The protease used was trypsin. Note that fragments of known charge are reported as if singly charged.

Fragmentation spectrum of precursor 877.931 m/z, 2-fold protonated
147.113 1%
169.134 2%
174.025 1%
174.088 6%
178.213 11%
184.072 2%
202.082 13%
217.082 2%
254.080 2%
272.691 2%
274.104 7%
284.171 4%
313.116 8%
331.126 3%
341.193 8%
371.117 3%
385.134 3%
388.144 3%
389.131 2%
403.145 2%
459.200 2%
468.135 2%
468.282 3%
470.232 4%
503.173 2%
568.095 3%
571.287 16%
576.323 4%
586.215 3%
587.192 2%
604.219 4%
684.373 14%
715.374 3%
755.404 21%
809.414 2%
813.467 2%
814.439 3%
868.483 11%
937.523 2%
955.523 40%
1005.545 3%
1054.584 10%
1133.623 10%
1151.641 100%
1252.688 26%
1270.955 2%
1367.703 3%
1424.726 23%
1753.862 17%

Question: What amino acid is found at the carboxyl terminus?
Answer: The residue is lysine (K).

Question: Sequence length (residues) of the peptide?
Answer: It contains 17 residues.

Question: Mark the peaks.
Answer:
y1	147.11
a2	174.09
b2-H2O	184.07
b2	202.08
int(SE)	217.08
int(SEG)	274.10
y2	284.17
b3-H2O	313.12
b3	331.13
y3	341.19
b4-NH3	371.12
b4	388.14
int(SEGD)	389.13
int(EGDT)	403.15
int(PVSLA)	468.28
y4	470.23
b5	503.17
y5	571.29
y11++	576.32
b6-H2O	586.22
b6-NH3	587.19
b6	604.22
y6	684.37
y7	755.40
y8	868.48
y9-H2O	937.52
y9	955.52
y10	1054.58
y11-H2O	1133.62
y11	1151.64
y12	1252.69
y13	1367.70
y14	1424.73

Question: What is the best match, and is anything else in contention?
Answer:
1. NSEGDTPVSLALTEGHK (prob. 0.99)

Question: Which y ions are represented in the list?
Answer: y1, y2, y3, y4, y5, y6, y7, y8, y9, y10, y11, y12, y13 and y14.

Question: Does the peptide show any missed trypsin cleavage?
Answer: No site was missed.